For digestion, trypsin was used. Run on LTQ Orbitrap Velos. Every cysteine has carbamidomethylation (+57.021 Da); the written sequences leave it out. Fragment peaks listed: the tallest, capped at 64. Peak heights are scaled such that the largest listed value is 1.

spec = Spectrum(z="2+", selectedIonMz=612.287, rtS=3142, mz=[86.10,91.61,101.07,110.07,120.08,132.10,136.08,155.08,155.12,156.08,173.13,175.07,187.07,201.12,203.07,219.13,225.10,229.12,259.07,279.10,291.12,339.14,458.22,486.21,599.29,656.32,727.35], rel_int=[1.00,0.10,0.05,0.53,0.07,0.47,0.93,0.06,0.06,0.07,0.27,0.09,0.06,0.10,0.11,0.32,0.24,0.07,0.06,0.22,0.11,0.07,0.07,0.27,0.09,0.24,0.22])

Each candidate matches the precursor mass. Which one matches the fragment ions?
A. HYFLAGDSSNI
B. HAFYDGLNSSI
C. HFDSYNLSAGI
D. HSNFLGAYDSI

HSNFLGAYDSI, listed as D.

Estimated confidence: secure
Peak labels: 86.10 L/I immonium; 110.07 H immonium; 120.08 F immonium; 132.10 y1; 136.08 Y immonium; 175.07 int DS-CO; 201.12 y2-H2O; 203.07 int DS; 219.13 y2; 225.10 b2; 279.10 int YD; 339.14 b3; 458.22 a4; 486.21 b4; 599.29 b5; 656.32 b6; 727.35 b7